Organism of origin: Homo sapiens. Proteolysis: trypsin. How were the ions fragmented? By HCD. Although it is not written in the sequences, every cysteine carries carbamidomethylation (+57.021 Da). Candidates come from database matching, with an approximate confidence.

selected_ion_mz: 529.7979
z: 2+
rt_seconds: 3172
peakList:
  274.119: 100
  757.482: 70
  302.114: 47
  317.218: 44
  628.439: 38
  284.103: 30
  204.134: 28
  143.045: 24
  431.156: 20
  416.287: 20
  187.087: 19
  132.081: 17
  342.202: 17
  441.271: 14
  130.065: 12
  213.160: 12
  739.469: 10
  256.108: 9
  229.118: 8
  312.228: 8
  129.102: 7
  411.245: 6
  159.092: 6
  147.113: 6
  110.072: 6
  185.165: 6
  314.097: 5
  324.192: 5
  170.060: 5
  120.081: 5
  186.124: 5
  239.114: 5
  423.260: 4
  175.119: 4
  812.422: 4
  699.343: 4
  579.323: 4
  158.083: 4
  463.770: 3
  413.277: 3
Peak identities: {"y1+": 147.113, "y2+": 204.134, "y3+": 317.218, "y4+": 416.287, "y6+": 628.439, "y7+": 757.482, "b2+": 302.114, "b3+": 431.156, "y1-H2O+": 129.102, "y2-H2O+": 186.124, "y7-H2O+": 739.469, "y8-NH3++": 463.770, "b2-H2O+": 284.103, "a2+": 274.119, "int(VL-CO)": 185.165, "int(VL)": 213.160, "int(EV)": 229.118, "int(VLV)": 312.228, "int(EVL-H2O)": 324.192, "int(EVL)": 342.202, "int(EVLV)": 441.271, "imm(W)": 159.092}
Top hit: DWEVLVLGK
Confidence: secure
Elemental formula: C50H79N11O14; Calculated mass: 1057.5808 Da; Share of listed intensity explained: 78%; Protein: G1/S-specific cyclin-D3 (CCND3, P30281); Organism: Homo sapiens; Precursor neutral mass: 1057.581 Da